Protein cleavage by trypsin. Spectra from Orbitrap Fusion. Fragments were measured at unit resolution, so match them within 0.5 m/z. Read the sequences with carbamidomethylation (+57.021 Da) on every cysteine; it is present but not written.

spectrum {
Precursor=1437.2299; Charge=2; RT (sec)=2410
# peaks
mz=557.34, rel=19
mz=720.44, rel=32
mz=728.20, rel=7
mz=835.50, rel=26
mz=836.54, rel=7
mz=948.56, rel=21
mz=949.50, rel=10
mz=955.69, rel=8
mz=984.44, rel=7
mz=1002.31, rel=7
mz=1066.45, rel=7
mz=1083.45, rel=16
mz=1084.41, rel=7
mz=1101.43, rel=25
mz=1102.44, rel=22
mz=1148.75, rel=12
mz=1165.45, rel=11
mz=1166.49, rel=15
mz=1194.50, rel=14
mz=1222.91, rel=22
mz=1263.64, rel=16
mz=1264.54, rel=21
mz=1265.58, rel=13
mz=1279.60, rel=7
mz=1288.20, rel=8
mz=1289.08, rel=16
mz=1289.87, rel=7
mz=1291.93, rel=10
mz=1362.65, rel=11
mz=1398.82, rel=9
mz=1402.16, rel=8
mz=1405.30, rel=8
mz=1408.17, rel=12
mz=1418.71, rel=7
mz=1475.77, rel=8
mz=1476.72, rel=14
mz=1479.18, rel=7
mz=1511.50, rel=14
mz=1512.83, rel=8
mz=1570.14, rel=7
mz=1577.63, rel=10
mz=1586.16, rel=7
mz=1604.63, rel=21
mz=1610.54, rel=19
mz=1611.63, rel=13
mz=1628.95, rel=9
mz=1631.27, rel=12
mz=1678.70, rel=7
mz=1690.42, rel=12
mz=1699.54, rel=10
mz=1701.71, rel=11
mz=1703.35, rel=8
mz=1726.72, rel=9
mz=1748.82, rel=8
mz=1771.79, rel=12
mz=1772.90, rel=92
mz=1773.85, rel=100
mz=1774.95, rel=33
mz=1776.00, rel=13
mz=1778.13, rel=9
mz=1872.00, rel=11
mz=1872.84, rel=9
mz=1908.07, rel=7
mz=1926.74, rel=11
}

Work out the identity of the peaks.
557.34: y5 | 720.44: y6 | 728.20: b8 | 835.50: y7 | 836.54: y7+i | 948.56: y8 | 949.50: y8+i | 984.44: b11-H2O | 1002.31: b11 | 1083.45: b12-H2O | 1101.43: b12 | 1102.44: b12+i | 1148.75: y10 | 1222.91: y24(2+) | 1263.64: y11 | 1288.20: y25(2+) | 1362.65: y12 | 1475.77: y13 | 1511.50: b16 | 1604.63: y14 | 1610.54: b17 | 1611.63: b17+i | 1772.90: y16 | 1773.85: y16+i | 1872.00: y17 | 1872.84: y17+i | 1908.07: b20-H2O

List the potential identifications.
1) AVQMGGPSGGCVPAELVDTVIDYPSIIK	99%

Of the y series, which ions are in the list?
y5, y6, y7, y8, y10, y11, y12, y13, y14, y16, y17, y24 and y25.